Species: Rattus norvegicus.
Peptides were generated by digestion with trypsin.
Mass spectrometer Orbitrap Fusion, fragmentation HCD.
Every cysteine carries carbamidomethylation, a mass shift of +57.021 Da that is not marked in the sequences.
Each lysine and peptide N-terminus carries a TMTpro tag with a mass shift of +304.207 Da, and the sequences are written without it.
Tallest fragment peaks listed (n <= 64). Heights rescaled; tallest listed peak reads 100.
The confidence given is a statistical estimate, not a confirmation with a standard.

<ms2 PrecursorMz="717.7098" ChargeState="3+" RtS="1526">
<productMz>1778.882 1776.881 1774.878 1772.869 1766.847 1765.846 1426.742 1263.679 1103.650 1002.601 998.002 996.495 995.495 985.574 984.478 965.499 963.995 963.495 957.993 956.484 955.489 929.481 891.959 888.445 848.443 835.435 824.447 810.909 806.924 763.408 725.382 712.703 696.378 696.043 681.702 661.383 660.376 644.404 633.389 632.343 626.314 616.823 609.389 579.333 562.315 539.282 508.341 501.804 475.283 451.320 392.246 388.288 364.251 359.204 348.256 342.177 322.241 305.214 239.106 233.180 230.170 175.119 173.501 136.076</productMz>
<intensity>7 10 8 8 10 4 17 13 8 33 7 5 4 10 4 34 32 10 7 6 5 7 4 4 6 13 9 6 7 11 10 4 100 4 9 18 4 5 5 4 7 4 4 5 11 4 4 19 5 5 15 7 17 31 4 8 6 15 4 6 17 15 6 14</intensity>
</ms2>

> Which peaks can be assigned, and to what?
ion	m/z
immonium Y	136.076
y(1)	175.119
intact tag	305.214
y(3)-NH3	342.177
y(3)	359.204
a(1)	364.251
b(1)	392.246
b(2)-CH4SO	475.283
y(6)^2	501.804
b(2)	539.282
b(3)-CH4SO	562.315
b(3)	626.314
y(8)^2	632.343
PNK internal	644.404
b(4)-CH4SO	661.383
prec-CH4SO^3	696.378
b(4)	725.382
y(10)^2	763.408
y(11)^2	806.924
b(5)-CH4SO	824.447
b(5)	888.445
b(6)-CH4SO	984.478
y(6)-NH3	985.574
y(6)	1002.601
y(7)	1103.650
y(8)	1263.679
y(9)	1426.742

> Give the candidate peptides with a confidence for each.
  SM(ox)SVYCTPNKPSR: almost certain, 99%

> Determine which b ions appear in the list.
b1, b2, b3, b4 and b5.

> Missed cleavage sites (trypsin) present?
Missed cleavages: none.

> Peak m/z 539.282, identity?
The identity of the m/z 539.282 peak is b(2): the first 2 residues (SM), charge 1+.

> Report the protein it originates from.
Sarcoplasmic/endoplasmic reticulum calcium ATPase 2 (Atp2a2, P11507), residues 493 to 505; it is shared, with other genes numbering 2.